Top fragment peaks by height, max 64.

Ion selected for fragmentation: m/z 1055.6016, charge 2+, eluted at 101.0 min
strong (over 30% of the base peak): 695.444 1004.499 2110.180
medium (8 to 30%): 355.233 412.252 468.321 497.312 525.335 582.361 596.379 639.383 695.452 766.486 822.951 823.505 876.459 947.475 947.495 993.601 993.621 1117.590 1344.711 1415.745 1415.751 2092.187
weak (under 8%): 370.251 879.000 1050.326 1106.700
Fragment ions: 876.459 y8, 947.475 y9, 1004.499 y10, 1117.590 y11, 1344.711 y14, 1415.751 y15, 355.233 b4, 468.321 b5, 525.335 b6, 596.379 b7, 695.444 b8, 766.486 b9, 823.505 b10, 993.601 b12, 1106.700 b13, 2110.180 precursor
Peptide call: VAAIIGAVAGGLLGAATEEGLTR
Confidence: very strong, 99%
Chemical formula: C92H160N26O30
Calculated mass: 2109.1794 Da
Precursor error: +4.4 ppm
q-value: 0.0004
Order not shown by the fragments: V1-I4, G11-L12, A16-R23

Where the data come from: Proteins extracted in SDT buffer at 95°C, FASP digestion with trypsin, peptides extracted with formic acid/acetonitrile into PEG-preloaded vials; nanoLC (RSLC, 2-column, 108 min) DDA on timsTOF HT. The digest was prepared with trypsin. Mass spectrometer used: timsTOF HT.